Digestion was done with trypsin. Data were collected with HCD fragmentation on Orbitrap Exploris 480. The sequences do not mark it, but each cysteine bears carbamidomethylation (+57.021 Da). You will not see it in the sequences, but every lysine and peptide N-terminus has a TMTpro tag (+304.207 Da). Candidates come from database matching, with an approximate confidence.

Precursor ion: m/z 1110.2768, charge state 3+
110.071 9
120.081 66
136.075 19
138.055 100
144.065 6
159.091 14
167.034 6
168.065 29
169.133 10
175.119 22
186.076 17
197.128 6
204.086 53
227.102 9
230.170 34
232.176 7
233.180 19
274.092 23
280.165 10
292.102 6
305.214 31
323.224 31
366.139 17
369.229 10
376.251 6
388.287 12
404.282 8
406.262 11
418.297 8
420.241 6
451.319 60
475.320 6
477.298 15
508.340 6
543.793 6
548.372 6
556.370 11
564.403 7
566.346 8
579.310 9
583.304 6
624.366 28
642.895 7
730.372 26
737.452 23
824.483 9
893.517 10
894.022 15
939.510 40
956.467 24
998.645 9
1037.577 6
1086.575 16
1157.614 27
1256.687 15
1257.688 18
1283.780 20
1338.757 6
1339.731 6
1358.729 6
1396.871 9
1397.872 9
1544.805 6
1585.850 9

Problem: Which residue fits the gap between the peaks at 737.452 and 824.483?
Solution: The two peaks differ by 87.031; this matches serine (S), residue mass 87.032.

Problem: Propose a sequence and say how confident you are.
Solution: TAFISDFAVTADGNAFIGDIKDK
How sure: 0.99

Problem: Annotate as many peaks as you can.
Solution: 120.081 is immonium F, 451.319 is y1, 939.510 is b6, 305.214 is cleaved tag, 624.366 is b3, 1157.614 is b8, 737.452 is b4, 1283.780 is y6, 1257.688 is b9 iso1, 1086.575 is b7, 1256.687 is b9, 477.298 is b2, 894.022 is y11(2+) iso1, 406.262 is b1, 556.370 is y4(2+), 893.517 is y11(2+), 998.645 is y3, 1397.872 is y7 iso1, 824.483 is b5, 1396.871 is y7, 566.346 is y2, 1339.731 is b10-H2O

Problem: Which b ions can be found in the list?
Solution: b1, b2, b3, b4, b5, b6, b7, b8 and b9.

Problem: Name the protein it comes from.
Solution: Inter-alpha-trypsin inhibitor heavy chain H1 (ITIH1, P19827), residues 94 to 116.

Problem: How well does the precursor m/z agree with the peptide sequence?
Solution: Referenced to the computed m/z of 1110.2797, the error is -2.6 ppm.

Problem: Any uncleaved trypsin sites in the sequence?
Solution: 1: after K21.